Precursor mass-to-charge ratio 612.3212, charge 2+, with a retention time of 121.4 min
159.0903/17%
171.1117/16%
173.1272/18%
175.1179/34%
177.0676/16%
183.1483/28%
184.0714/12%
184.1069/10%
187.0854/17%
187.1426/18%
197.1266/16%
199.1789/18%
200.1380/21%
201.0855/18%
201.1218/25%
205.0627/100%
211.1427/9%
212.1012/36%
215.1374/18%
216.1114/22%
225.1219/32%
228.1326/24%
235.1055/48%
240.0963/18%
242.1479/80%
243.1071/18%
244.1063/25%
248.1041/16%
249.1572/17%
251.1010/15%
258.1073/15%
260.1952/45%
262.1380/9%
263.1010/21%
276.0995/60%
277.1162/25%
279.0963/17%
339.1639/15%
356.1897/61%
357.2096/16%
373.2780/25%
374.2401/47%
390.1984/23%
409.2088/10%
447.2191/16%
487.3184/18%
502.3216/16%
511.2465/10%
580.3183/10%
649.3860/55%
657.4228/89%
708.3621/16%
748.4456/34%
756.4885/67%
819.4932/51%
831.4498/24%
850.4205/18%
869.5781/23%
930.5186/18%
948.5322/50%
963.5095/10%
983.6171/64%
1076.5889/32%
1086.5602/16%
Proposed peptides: {"M[+15.9949]GAEAVFELLK": 0.99}
Elemental formula: C55H90N12O17S | Calculated mass: 1222.6268 Da | Precursor mass error: +0.9 ppm | Matched intensity: 34% | Neutral mass: 1222.628 Da | Stretches of unproven order: A5-V6, L10-K11
Labelled peaks:
  205.0627 b2
  276.0995 b3
  649.3860 y5
  819.4932 y7
  948.5322 y8
  260.1952 y2
  212.1012 b3-CH4SO
  1076.5889 y10
  373.2780 y3
  390.1984 internal FEL
  930.5186 y8-H2O
  240.0963 internal GAE-H2O
  502.3216 y4
  177.0676 a2
  447.2191 internal EAVF
  248.1041 a3
  258.1073 internal GAE
  580.3183 prec-CH4SO(2+)
  511.2465 b6-CH4SO

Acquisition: Enzyme: trypsin. Instrument of acquisition: Q Exactive.